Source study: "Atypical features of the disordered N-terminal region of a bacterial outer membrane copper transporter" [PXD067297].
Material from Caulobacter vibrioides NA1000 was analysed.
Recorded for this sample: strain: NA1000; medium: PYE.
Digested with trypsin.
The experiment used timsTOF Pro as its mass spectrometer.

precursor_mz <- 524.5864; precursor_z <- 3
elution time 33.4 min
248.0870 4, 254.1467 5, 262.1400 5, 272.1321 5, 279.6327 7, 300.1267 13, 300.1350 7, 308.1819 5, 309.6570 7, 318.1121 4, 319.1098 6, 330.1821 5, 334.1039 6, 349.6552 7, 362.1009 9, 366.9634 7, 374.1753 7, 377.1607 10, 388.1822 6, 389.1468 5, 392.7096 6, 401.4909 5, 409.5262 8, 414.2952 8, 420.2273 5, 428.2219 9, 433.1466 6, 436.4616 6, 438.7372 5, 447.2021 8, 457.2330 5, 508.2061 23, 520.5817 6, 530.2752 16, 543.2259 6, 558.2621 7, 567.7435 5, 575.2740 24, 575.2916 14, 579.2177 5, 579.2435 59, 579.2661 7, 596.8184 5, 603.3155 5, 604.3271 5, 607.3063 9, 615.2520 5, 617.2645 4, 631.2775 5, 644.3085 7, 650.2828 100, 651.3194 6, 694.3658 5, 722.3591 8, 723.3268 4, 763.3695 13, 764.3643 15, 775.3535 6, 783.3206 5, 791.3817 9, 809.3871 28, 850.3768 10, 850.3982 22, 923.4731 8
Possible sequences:
#1 FKGGNAFSLAAMDDK, 99%
PTMs: none
Intensity explained: 50%
Backbone bonds with an ion: 8 of 14
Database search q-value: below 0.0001
Protein: Autotransporter protein (CCNA_00290, A0A0H3C5K7)
Position in protein: 1027-1041
Taxon: Caulobacter vibrioides
Fragment matches: y_2 262.1400, b_6-NH3^2 279.6327, internal-AMD 318.1121, internal-MDD 362.1009, y_3 377.1607, internal-AAMD 389.1468, y_4 508.2061, b_6-NH3 558.2621, b_6 575.2916, y_5 579.2435, y_6 650.2828, a_7 694.3658, b_7 722.3591, y_7 763.3695, b_8-H2O 791.3817, b_8 809.3871, y_8 850.3982